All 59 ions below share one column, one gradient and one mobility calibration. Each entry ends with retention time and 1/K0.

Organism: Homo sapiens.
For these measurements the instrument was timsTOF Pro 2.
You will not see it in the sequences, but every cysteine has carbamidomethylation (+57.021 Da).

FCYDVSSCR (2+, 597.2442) RT 44.8 min; 1/K0 = 0.932
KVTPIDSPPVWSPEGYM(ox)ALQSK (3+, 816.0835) RT 73.1 min; 1/K0 = 0.975
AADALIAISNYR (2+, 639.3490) RT 68.0 min; 1/K0 = 1.019
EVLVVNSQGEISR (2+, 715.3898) RT 54.7 min; 1/K0 = 1.029
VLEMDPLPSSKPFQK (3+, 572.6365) RT 64.0 min; 1/K0 = 0.891
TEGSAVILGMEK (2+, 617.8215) RT 57.7 min; 1/K0 = 0.957
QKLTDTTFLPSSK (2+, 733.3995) RT 53.3 min; 1/K0 = 1.032
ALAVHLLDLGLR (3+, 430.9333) RT 80.7 min; 1/K0 = 0.810
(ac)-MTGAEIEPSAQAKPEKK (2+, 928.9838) RT 43.3 min; 1/K0 = 1.192
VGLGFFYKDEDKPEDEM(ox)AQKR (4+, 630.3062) RT 54.4 min; 1/K0 = 0.918
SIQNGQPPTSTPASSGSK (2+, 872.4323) RT 33.4 min; 1/K0 = 1.086
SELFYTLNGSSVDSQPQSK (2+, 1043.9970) RT 70.0 min; 1/K0 = 1.192
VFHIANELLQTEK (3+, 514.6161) RT 64.0 min; 1/K0 = 0.809
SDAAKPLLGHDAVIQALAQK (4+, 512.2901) RT 65.1 min; 1/K0 = 0.846
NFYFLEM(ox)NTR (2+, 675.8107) RT 68.8 min; 1/K0 = 0.985
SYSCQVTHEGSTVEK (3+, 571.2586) RT 29.1 min; 1/K0 = 0.891
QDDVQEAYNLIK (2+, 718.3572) RT 67.2 min; 1/K0 = 1.025
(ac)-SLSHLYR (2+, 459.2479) RT 51.1 min; 1/K0 = 0.849
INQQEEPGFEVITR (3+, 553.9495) RT 61.3 min; 1/K0 = 0.872
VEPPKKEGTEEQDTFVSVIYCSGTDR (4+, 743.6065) RT 64.1 min; 1/K0 = 0.898
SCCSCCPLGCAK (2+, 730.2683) RT 30.4 min; 1/K0 = 0.990
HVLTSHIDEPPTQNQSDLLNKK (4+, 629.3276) RT 47.0 min; 1/K0 = 0.956
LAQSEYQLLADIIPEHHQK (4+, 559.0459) RT 77.7 min; 1/K0 = 0.840
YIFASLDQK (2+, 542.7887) RT 61.3 min; 1/K0 = 0.905
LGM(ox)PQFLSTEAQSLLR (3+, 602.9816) RT 84.2 min; 1/K0 = 0.862
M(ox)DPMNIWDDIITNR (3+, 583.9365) RT 93.6 min; 1/K0 = 0.850
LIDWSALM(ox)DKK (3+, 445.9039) RT 61.6 min; 1/K0 = 0.781
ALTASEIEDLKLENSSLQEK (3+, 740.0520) RT 68.1 min; 1/K0 = 1.017
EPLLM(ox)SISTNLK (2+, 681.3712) RT 70.1 min; 1/K0 = 1.026
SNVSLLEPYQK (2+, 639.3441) RT 59.1 min; 1/K0 = 0.967
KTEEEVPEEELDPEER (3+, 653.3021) RT 50.2 min; 1/K0 = 0.891
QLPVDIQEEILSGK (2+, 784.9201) RT 79.8 min; 1/K0 = 1.067
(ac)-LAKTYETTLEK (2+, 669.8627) RT 50.9 min; 1/K0 = 1.011
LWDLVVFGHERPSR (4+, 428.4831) RT 70.5 min; 1/K0 = 0.791
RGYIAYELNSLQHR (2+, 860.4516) RT 54.4 min; 1/K0 = 1.147
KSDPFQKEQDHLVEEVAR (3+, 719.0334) RT 52.2 min; 1/K0 = 0.945
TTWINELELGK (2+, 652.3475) RT 76.8 min; 1/K0 = 0.972
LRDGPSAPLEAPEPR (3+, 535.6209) RT 46.2 min; 1/K0 = 0.861
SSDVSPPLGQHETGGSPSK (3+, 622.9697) RT 34.5 min; 1/K0 = 0.874
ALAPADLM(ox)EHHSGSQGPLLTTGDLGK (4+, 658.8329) RT 61.6 min; 1/K0 = 0.957
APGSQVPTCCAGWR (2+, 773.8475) RT 48.0 min; 1/K0 = 1.025
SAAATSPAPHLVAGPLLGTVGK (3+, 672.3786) RT 70.0 min; 1/K0 = 0.891
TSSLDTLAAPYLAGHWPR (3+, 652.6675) RT 81.6 min; 1/K0 = 0.972
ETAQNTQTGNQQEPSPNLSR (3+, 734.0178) RT 36.1 min; 1/K0 = 0.898
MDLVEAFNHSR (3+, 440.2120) RT 60.6 min; 1/K0 = 0.790
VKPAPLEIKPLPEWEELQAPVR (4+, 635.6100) RT 80.5 min; 1/K0 = 0.876
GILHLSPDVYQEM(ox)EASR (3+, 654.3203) RT 61.8 min; 1/K0 = 0.890
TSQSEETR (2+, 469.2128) RT 9.4 min; 1/K0 = 0.804
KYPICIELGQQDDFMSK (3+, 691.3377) RT 74.8 min; 1/K0 = 0.895
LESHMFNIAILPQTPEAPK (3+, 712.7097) RT 81.1 min; 1/K0 = 0.965
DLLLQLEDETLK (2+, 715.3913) RT 91.8 min; 1/K0 = 1.013
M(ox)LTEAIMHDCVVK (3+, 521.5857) RT 55.8 min; 1/K0 = 0.870
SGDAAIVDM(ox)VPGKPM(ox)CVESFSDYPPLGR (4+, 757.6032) RT 76.8 min; 1/K0 = 1.008
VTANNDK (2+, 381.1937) RT 8.2 min; 1/K0 = 0.737
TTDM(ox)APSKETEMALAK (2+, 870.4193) RT 39.1 min; 1/K0 = 1.177
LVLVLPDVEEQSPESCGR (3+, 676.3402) RT 81.2 min; 1/K0 = 0.935
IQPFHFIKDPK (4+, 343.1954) RT 52.4 min; 1/K0 = 0.727
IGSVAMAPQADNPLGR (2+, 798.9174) RT 61.7 min; 1/K0 = 1.087
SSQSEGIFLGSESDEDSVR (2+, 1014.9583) RT 61.3 min; 1/K0 = 1.189